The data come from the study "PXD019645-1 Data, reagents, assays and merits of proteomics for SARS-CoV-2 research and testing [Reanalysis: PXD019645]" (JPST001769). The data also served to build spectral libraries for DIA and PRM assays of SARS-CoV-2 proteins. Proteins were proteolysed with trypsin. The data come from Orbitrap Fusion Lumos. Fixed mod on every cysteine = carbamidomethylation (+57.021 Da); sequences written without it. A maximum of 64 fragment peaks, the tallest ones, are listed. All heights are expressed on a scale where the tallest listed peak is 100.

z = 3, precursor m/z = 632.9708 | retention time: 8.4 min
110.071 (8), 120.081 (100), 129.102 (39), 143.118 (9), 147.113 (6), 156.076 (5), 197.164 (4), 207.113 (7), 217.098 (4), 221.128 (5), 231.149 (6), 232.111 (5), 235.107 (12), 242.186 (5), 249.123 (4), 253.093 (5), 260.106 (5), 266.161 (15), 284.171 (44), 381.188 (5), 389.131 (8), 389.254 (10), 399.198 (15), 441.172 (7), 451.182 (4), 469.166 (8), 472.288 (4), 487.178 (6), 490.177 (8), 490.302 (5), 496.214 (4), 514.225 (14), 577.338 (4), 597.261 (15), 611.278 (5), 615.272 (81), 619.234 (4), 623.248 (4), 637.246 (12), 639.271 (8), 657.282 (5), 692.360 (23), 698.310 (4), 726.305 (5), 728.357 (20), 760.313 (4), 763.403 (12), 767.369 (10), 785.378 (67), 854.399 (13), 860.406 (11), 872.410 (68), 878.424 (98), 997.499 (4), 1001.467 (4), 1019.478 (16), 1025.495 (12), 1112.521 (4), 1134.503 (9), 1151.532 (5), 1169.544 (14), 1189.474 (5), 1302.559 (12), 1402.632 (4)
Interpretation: KIFTSDADFSGITDDHK
Assignment confidence: 0.99
Formula: C83H125N21O30; Theoretical neutral mass: 1895.8901 Da; Matched intensity: 88%; Backbone bonds with an ion: 15 of 16; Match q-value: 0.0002
Annotation: 147.113 (y1), 284.171 (y2), 399.198 (y3), 514.225 (y4), 615.272 (y5), 728.357 (y6), 785.378 (y7), 872.410 (y8), 1019.478 (y9), 1134.503 (y10), 242.186 (b2), 389.254 (b3), 490.302 (b4), 577.338 (b5), 692.360 (b6), 763.403 (b7), 878.424 (b8), 1025.495 (b9), 1112.521 (b10), 1169.544 (b11), 129.102 (y1-H2O), 266.161 (y2-H2O), 381.188 (y3-H2O), 496.214 (y4-H2O), 597.261 (y5-H2O), 767.369 (y7-H2O), 854.399 (y8-H2O), 1001.467 (y9-H2O), 1302.559 (y12-H2O), 472.288 (b4-H2O), 860.406 (b8-H2O), 1151.532 (b11-H2O), 997.499 (a9), 207.113 (internal FS-CO), 217.098 (internal FS-H2O), 221.128 (internal FT-CO), 235.107 (internal FS), 249.123 (internal FT), 253.093 (internal DH), 389.131 (internal SDAD), 451.182 (internal FTSD), 469.166 (internal TDDH), 110.071 (imm(H)), 120.081 (imm(F))